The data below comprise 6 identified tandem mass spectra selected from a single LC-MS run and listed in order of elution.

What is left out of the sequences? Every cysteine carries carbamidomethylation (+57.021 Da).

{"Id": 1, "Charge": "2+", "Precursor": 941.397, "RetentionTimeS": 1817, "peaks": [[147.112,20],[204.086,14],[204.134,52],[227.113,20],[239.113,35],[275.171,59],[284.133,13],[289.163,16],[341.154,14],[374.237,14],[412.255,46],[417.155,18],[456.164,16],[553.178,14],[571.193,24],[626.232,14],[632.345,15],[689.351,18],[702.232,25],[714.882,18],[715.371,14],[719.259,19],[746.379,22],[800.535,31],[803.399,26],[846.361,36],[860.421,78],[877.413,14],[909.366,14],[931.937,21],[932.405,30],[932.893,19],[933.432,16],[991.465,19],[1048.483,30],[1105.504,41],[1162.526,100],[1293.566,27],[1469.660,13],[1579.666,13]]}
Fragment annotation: 147.112 [y1] | 204.134 [y2] | 275.171 [y3] | 374.237 [y4] | 417.155 [b6] | 456.164 [b7-H2O] | 571.193 [b8-NH3] | 689.351 [y9] | 702.232 [b9-NH3] | 719.259 [b9] | 746.379 [y10] | 803.399 [y11] | 846.361 [y22-H2O(2+)] | 860.421 [y12] | 991.465 [y13] | 1048.483 [y14] | 1105.504 [y15] | 1162.526 [y16] | 1293.566 [y17]
Proposed peptide: GGGMGGGNMGGGMGGGGGGGSVAGK at M+1 - 98%
Theoretical neutral mass: 1879.7723 Da; Explained intensity: 61%; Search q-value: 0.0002

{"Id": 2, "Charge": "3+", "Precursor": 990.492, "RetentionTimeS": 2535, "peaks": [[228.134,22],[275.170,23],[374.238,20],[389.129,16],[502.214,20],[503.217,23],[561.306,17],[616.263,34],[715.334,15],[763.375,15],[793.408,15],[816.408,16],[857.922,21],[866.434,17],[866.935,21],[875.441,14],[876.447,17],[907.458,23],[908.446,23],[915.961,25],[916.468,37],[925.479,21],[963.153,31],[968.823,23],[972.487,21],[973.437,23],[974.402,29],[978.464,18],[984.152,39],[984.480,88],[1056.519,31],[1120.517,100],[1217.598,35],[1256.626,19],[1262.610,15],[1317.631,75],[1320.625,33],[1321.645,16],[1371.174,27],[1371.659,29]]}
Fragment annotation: 228.134 [b2] | 793.408 [y6] | 816.408 [b14-NH3(2+)] | 866.434 [b15-H2O(2+)] | 866.935 [b15-NH3(2+)] | 875.441 [b15(2+)] | 908.446 [y7] | 915.961 [b16-H2O(2+)] | 916.468 [b16-NH3(2+)] | 925.479 [b8-NH3] | 968.823 [prec-CH4SO(3+)] | 978.464 [y16(2+)] | 984.152 [prec-H2O(3+)] | 984.480 [prec-NH3(3+)] | 1056.519 [y9-CH4SO] | 1120.517 [y9] | 1217.598 [b21-NH3(2+)] | 1256.626 [y11-CH4SO] | 1262.610 [b11-NH3] | 1320.625 [y11] | 1371.174 [y23(2+)]
Proposed peptide: QVTELDKQAEHLQQTVPDDKM[Oxidation]EEIK at M+1 - 85%
Theoretical neutral mass: 2967.4495 Da; Explained intensity: 58%; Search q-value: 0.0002

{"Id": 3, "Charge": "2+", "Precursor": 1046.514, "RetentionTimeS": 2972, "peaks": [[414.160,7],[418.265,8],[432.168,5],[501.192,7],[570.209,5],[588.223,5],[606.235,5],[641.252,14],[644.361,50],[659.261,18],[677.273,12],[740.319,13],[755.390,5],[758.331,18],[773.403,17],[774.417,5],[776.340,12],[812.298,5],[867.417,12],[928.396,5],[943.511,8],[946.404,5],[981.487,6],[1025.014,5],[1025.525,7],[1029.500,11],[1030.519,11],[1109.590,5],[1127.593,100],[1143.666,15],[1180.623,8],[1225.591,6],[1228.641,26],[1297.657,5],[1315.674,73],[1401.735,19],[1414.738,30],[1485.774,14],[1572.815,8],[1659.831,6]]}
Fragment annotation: 414.160 [b5-H2O] | 418.265 [y4] | 432.168 [b5] | 501.192 [b6-H2O] | 588.223 [b7-H2O] | 606.235 [b7] | 644.361 [y6] | 659.261 [b8-H2O] | 677.273 [b8] | 755.390 [y7-H2O] | 758.331 [b9-H2O] | 773.403 [y7] | 776.340 [b9] | 943.511 [y9] | 946.404 [b11-H2O] | 1109.590 [y11-H2O] | 1127.593 [y11] | 1228.641 [y12] | 1297.657 [y13-H2O] | 1315.674 [y13] | 1414.738 [y14] | 1485.774 [y15] | 1572.815 [y16] | 1659.831 [y17]
Proposed peptide: GGTTDSSAVSTPSGIEPESAIK at M+1 - 99%
Theoretical neutral mass: 2090.0015 Da; Explained intensity: 75%; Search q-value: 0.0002

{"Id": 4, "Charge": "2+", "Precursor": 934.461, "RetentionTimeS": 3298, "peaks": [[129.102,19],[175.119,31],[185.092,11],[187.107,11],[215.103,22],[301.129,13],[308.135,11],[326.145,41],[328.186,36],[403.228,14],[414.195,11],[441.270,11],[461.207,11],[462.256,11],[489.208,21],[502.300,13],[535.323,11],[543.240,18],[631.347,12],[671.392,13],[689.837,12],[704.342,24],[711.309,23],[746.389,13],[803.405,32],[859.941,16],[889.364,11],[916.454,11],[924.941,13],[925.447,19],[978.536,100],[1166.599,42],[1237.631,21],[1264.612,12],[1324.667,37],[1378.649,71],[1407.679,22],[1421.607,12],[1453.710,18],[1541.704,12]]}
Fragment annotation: 175.119 [y1] | 185.092 [b2] | 328.186 [int. VLD] | 403.228 [y3] | 414.195 [b4] | 502.300 [y4] | 543.240 [b5] | 889.364 [b9] | 924.941 [prec-H2O(2+)] | 925.447 [prec-NH3(2+)] | 978.536 [y8] | 1166.599 [y10] | 1237.631 [y11] | 1324.667 [y12] | 1453.710 [y13]
Proposed peptide: SPTQESAGMPHLEVLDR at M+1 - 99%
Theoretical neutral mass: 1865.8942 Da; Explained intensity: 46%; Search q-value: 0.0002

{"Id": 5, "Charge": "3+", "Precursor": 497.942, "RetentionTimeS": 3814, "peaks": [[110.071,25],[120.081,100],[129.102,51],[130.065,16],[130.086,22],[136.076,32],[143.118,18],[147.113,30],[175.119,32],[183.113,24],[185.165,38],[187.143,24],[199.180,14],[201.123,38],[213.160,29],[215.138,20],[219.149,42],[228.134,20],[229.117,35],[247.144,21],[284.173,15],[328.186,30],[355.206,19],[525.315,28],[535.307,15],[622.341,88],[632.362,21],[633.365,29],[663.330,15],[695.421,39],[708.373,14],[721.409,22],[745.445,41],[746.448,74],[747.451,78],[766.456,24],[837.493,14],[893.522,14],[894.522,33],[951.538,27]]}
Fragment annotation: 129.102 [y1-H2O] | 130.086 [y1-NH3] | 147.113 [y1] | 535.307 [y5] | 622.341 [y6] | 721.409 [y7]
Proposed peptide: ATNLLGEAVSTSSLK at M+1 - 90%
Theoretical neutral mass: 1489.7988 Da; Explained intensity: 18%; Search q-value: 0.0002

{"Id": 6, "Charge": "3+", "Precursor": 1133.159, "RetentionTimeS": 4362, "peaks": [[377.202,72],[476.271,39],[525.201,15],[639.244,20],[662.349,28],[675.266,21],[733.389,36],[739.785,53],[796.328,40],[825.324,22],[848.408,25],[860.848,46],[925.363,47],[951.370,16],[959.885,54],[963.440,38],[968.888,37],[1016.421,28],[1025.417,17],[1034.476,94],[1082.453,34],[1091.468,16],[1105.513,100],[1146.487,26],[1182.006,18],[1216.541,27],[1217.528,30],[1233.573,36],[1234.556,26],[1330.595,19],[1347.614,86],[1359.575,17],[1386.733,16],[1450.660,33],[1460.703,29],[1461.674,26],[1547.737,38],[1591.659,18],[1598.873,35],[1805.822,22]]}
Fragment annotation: 377.202 [y3] | 476.271 [y4] | 525.201 [b6] | 639.244 [b7] | 662.349 [y5] | 675.266 [b13(2+)] | 733.389 [y6] | 739.785 [b14(2+)] | 796.328 [b15(2+)] | 825.324 [b8] | 848.408 [y7] | 860.848 [b16(2+)] | 925.363 [b17(2+)] | 959.885 [b18-H2O(2+)] | 963.440 [y8] | 968.888 [b18(2+)] | 1016.421 [b19-H2O(2+)] | 1025.417 [b19(2+)] | 1034.476 [y9] | 1082.453 [b20(2+)] | 1105.513 [y10] | 1146.487 [b21(2+)] | 1182.006 [b22(2+)] | 1216.541 [y11-NH3] | 1217.528 [b23(2+)] | 1233.573 [y11] | 1330.595 [y12-NH3] | 1347.614 [y12] | 1460.703 [y13] | 1547.737 [y14] | 1591.659 [b15] | 1805.822 [y16]
Proposed peptide: DGAGSHNWGTHNDEIEESLNQAADDAWVTEK at M+1 - 99%
Theoretical neutral mass: 3395.4563 Da; Explained intensity: 87%; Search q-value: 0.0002

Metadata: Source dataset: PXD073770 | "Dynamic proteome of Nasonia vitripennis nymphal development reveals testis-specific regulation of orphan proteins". The sample comes from Nasonia vitripennis. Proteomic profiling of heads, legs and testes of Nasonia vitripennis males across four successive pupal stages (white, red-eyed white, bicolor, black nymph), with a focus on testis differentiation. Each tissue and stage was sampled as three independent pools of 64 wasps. The peptides come from proteins digested with trypsin. Which instrument? Q Exactive HF.